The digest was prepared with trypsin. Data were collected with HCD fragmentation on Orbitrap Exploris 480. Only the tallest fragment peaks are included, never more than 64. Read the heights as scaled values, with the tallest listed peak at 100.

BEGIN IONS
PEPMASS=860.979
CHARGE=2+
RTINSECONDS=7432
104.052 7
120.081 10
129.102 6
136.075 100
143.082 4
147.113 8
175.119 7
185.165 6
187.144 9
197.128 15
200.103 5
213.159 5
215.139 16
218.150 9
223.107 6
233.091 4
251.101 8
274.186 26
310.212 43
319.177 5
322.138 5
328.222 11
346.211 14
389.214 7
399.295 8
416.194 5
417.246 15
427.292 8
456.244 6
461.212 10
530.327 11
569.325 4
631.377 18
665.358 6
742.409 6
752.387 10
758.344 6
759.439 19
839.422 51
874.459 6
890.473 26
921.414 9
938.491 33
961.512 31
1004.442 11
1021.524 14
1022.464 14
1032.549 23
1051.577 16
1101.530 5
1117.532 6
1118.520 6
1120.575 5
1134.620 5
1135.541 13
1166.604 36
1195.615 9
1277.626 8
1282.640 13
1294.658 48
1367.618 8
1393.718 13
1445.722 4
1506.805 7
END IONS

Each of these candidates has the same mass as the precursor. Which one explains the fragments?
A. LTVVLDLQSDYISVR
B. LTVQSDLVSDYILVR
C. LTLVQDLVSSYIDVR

C - LTLVQDLVSSYIDVR. How many b and y ions match? 7 for A, 4 for B and 15 for C.

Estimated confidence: firm
Annotated peaks: Y immonium 136.075, y1 175.119, internal LV-CO 185.165, a2 187.144, b2-H2O 197.128, internal LV 213.159, b2 215.139, internal SY-CO 223.107, internal SY-H2O 233.091, internal SY 251.101, y2 274.186, b3-H2O 310.212, b3 328.222, y3 389.214, a4 399.295, b4 427.292, internal LVQD 456.244, y5 665.358, y6 752.387, y7 839.422, y8 938.491, y9 1051.577, y10 1166.604, y11-NH3 1277.626, y11 1294.658, y12 1393.718, y13 1506.805
Probably mixed in: AAGFNPEAYTLYSYAAMQTIAGAAK/3 at m/z 860.75, with b2 143.082, y1 147.113, b3 200.103, y2 218.150, y5 417.246, b5 461.212, y6 530.327, y7 631.377, b8 758.344, y9 890.473, y10 961.512, y11 1032.549, b11 1135.541, y12 1195.615, y13 1282.640